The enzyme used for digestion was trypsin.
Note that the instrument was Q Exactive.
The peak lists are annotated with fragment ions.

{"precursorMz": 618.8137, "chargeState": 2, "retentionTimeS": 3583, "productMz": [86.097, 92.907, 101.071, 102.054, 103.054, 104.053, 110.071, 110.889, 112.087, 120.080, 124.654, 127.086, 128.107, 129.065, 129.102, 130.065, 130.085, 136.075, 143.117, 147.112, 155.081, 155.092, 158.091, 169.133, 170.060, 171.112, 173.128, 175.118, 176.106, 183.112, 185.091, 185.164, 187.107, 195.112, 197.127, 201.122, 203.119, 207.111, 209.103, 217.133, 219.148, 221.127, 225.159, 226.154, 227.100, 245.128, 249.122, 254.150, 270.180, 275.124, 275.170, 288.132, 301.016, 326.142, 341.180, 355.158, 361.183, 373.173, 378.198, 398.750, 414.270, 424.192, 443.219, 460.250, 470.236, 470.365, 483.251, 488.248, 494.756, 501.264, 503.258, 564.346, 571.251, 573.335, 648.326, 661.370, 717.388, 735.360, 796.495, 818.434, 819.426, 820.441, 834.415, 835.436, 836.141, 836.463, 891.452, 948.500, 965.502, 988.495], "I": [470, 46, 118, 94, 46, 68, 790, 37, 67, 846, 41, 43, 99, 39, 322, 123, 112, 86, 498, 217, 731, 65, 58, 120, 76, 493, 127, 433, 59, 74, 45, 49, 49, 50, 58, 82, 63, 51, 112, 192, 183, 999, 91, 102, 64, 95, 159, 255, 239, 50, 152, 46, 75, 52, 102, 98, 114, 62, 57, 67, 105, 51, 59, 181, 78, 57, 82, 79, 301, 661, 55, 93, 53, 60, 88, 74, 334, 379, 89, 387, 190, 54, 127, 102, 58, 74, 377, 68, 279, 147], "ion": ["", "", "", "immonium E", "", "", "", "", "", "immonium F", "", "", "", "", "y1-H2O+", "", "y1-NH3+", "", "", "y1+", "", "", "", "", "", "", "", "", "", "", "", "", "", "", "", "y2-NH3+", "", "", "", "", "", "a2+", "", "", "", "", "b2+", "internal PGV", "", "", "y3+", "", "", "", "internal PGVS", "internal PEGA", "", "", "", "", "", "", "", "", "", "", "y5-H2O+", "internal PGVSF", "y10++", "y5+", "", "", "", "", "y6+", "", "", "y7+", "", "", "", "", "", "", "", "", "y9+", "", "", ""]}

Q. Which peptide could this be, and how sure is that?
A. TFPGVSFPEGAK
Certainty: 99%
Alternatives: n/a
Another precursor seems to contribute: GIVFTGSIVGER, charge 2, m/z 617.84; its peaks: b2+ 171.112, y1+ 175.118, b3+ 270.180, y3+ 361.183, y4+ 460.250, y5+ 573.335, y7+ 717.388, y8+ 818.434, y9+ 965.502